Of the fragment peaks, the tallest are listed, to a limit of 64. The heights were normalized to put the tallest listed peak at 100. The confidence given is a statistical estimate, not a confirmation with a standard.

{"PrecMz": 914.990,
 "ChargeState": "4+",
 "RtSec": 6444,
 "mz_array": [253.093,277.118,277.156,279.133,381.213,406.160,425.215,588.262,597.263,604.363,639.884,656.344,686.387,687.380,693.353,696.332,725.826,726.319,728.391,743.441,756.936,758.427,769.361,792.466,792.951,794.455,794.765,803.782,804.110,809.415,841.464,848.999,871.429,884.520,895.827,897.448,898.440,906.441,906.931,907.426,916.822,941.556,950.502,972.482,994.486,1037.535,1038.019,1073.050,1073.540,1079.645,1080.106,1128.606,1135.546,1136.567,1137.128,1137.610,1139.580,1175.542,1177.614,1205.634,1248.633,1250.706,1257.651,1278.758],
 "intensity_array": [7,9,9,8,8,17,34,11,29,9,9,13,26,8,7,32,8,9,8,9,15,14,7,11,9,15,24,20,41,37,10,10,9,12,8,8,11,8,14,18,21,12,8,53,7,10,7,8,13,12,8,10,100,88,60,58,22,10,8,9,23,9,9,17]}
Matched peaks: [(253.093, "internal DH"), (277.118, "internal FE"), (277.156, "internal IY"), (425.215, "y3"), (597.263, "y5"), (604.363, "b10++"), (639.884, "b11++"), (693.353, "y11++"), (696.332, "y6"), (756.936, "b13++"), (792.466, "b14++"), (803.782, "b21+++"), (804.110, "b21+++ isotope"), (809.415, "y7"), (841.464, "b22+++"), (848.999, "b15++"), (884.520, "b16++"), (895.827, "b23+++"), (972.482, "y8"), (1037.535, "y17++"), (1073.050, "y18++"), (1079.645, "b9"), (1135.546, "y9"), (1248.633, "y10"), (1278.758, "b11")]
Sequences that fit: {"KILTERPQLQAPHALALFEDHIYYLVGDSYR": "99%"}
Modified residues: none; Molecular formula: C169H258N44O47; Monoisotopic mass: 3655.9151 Da; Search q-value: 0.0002; Measured neutral mass: 3655.931 Da

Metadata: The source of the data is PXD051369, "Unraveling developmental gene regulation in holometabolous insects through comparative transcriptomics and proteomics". The sample originates from Bombyx mori. Experimental condition: material: whole animal; time: egg, freshly laid (white); stage: egg. Digestion: trypsin. Acquisition details: instrument Orbitrap Exploris 480, fragmentation HCD.